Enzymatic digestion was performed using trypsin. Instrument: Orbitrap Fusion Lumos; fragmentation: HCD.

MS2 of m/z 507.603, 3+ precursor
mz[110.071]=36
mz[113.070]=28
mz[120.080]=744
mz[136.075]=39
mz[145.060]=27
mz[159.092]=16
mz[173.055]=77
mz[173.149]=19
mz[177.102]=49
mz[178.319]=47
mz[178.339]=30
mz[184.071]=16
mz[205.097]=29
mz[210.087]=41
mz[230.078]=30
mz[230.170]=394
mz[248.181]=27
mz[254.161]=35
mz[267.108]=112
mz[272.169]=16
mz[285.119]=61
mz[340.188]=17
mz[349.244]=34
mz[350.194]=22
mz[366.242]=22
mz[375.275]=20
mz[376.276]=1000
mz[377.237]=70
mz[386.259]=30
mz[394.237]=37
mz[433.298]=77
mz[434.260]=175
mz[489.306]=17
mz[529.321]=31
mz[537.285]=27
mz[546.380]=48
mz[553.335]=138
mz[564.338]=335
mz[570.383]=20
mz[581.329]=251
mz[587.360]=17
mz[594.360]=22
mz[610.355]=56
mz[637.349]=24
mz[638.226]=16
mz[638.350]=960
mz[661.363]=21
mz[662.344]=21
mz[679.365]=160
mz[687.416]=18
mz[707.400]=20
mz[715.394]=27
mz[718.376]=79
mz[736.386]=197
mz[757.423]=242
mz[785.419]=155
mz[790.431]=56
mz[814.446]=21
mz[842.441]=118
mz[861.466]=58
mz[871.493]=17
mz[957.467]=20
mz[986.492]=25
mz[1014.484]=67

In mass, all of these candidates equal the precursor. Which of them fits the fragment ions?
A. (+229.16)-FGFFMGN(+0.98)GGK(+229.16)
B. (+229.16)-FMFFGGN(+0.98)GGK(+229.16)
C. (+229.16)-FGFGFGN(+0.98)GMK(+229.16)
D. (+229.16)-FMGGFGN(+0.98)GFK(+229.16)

The answer is C. b and y ions matched in the spectrum: 5 for A, 3 for B, 14 for C and 2 for D.

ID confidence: secure
Marked peaks: 376.276: y1, 638.350: b4, 120.080: Imm-F, 230.170: cleaved tag, 564.338: y3, 581.329: b3, 757.423: a5, 736.386: y5, 434.260: b2, 679.365: y4, 785.419: b5, 553.335: a3, 842.441: b6, 173.055: GN(+0.98) internal, 377.237: b1, 1014.484: b8, 610.355: a4, 177.102: GF-CO internal, 254.161: y2++, 349.244: a1, 230.078: GN(+0.98)G internal, 205.097: GF internal, 145.060: GN(+0.98)-CO internal, 986.492: a8, 814.446: a6, 662.344: y4-NH3, 957.467: b7, 489.306: y2-H2O, 340.188: y4++